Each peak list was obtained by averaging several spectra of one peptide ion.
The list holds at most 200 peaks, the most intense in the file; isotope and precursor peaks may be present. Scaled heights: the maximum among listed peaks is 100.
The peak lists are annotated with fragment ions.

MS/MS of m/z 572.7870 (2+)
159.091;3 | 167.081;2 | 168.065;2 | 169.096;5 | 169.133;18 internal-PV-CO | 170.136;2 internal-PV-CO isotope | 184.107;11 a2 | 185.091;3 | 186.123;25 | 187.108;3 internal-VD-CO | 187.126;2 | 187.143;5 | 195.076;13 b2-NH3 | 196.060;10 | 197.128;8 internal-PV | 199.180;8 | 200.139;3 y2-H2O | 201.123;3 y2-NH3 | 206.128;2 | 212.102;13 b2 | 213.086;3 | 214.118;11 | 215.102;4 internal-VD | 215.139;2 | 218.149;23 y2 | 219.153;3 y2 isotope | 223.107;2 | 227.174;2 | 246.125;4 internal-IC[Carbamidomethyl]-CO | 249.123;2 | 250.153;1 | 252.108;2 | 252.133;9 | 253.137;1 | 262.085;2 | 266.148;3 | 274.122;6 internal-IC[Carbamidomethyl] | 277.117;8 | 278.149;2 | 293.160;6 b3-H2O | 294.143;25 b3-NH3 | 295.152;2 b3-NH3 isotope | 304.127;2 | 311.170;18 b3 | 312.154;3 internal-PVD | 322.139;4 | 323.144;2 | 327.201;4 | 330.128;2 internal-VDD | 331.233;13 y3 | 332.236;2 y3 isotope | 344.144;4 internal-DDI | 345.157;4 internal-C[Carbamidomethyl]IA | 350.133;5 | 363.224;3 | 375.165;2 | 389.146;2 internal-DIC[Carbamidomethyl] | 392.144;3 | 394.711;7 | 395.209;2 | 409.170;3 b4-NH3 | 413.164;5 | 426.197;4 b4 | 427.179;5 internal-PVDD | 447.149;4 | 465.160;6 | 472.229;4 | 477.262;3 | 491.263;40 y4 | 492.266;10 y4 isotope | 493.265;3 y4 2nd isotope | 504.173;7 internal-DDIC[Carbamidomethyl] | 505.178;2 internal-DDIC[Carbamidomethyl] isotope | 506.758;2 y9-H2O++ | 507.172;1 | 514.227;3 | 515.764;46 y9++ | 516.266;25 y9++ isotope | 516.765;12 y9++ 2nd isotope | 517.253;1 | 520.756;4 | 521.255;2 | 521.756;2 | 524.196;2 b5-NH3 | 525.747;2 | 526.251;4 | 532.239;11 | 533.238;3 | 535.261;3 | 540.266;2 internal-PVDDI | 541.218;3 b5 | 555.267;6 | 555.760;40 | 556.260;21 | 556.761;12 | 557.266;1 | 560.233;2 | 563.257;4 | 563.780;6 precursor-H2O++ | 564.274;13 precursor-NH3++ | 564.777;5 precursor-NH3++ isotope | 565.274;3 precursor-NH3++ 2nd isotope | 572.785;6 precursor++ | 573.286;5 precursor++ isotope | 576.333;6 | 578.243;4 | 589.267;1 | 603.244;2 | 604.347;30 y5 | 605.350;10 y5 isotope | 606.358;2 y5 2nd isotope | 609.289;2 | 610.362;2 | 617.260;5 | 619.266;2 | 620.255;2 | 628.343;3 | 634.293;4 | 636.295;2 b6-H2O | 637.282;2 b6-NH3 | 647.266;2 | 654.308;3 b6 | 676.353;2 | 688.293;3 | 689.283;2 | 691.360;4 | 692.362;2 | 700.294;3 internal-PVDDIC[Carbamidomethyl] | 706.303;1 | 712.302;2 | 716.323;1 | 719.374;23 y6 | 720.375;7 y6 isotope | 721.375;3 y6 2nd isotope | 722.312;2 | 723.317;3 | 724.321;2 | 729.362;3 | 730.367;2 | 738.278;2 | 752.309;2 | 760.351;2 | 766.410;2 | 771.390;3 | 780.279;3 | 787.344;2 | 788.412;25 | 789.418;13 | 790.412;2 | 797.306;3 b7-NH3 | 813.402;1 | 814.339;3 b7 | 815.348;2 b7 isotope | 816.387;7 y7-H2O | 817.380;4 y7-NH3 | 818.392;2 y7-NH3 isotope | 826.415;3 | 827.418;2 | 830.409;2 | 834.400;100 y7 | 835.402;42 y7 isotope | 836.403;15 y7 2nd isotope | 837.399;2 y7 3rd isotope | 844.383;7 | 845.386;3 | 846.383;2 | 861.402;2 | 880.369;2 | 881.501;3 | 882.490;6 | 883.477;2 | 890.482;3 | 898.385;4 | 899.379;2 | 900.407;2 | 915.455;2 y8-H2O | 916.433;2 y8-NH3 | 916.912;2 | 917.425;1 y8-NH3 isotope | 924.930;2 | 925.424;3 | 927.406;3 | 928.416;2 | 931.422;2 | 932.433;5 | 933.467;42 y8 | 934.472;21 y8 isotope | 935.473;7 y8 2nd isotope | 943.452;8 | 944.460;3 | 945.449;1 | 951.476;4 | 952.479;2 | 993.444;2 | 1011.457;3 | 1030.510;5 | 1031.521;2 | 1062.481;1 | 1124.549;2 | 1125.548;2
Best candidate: NPVDDIC[Carbamidomethyl]IAK (near certain, 99%)
Modifications: carbamidomethylation on C7; Calculated mass: 1143.5594 Da; Explained intensity: 59%; Backbone bonds with an ion: 8 of 9; Taxon: Mus musculus; Residues the ladder does not order: A9-K10

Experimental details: Sample origin: Mus musculus. MS/MS fragmentation: HCD.